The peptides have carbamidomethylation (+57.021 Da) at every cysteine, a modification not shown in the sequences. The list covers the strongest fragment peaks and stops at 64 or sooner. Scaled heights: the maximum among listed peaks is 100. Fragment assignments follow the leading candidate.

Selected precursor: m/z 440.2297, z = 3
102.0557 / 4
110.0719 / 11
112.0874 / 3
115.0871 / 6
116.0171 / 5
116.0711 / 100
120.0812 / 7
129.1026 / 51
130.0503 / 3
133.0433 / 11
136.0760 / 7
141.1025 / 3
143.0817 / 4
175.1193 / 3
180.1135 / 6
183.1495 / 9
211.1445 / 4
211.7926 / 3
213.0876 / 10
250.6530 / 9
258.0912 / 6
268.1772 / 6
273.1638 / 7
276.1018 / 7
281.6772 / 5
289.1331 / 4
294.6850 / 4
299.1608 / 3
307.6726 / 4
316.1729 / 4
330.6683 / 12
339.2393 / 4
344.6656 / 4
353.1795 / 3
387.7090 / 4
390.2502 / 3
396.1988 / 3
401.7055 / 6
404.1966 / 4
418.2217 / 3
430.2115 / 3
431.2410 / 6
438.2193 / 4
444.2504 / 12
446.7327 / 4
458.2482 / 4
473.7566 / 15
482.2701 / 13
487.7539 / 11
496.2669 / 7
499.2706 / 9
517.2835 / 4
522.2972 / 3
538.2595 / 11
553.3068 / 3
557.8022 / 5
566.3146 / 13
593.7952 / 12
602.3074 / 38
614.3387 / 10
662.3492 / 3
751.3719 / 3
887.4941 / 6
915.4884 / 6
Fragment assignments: 112.0874 [immonium R-NH3] | 116.0711 [y1] | 133.0433 [immonium C(cam)] | 136.0760 [immonium Y] | 183.1495 [internal PI-CO] | 211.1445 [internal PI] | 258.0912 [y2-H2O] | 268.1772 [b2-NH3] | 273.1638 [b4 2+] | 276.1018 [y2] | 289.1331 [internal KC] | 299.1608 [y5-NH3 2+] | 307.6726 [y5 2+] | 339.2393 [internal PIK] | 344.6656 [b5-NH3 2+] | 353.1795 [b5 2+] | 401.7055 [b6 2+] | 404.1966 [y3] | 431.2410 [b3-NH3] | 458.2482 [b7 2+] | 499.2706 [y4-H2O] | 517.2835 [y4] | 522.2972 [b8 2+] | 593.7952 [b9-NH3 2+] | 602.3074 [b9 2+] | 614.3387 [y5] | 887.4941 [a7] | 915.4884 [b7]
Leading candidate: KRYPCPIKCP
ID confidence: high, 99%
Close rivals: nothing close
Intensity explained: 52%
Bonds covered: 6 of 9
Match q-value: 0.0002
Observed mass: 1317.667 Da

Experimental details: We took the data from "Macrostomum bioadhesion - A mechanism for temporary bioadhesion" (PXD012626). Derived from Macrostomum lignano. The sample: strain: DV1; material: tail tissue; extract: deglycosylated. Protease: Lys-N. Spectra from Q Exactive, fragmentation method HCD.